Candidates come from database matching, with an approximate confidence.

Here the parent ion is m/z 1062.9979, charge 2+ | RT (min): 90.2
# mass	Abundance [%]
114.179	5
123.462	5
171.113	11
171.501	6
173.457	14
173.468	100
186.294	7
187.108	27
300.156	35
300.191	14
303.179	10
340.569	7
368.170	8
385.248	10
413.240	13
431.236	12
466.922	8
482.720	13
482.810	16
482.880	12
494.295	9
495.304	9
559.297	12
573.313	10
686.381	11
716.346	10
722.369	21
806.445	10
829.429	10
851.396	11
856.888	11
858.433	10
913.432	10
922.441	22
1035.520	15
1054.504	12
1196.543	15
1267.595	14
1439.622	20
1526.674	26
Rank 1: IGELK[Carboxymethyl]SGDAC[Carboxymethyl]IAEYQQAGR [75%]
Assignments: b2 171.11; b3 300.16; internal LK[Carboxymethyl] 300.19; y3 303.18; a4 385.25; b4 413.24; y4 431.24; y5 559.30; b6 686.38; y6 722.37; y7 851.40; y15++ 856.89; b8 858.43; y16++ 913.43; y8 922.44; y9 1035.52; precursor-NH3++ 1054.50; y10 1196.54; y11 1267.60; y13 1439.62; y14 1526.67

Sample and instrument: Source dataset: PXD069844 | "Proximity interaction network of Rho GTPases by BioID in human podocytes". The material is from Homo sapiens. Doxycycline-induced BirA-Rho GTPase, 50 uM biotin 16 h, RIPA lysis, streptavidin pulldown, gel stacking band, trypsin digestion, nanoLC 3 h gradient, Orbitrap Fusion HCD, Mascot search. Proteolysis was carried out with trypsin. Instrument = Orbitrap Fusion.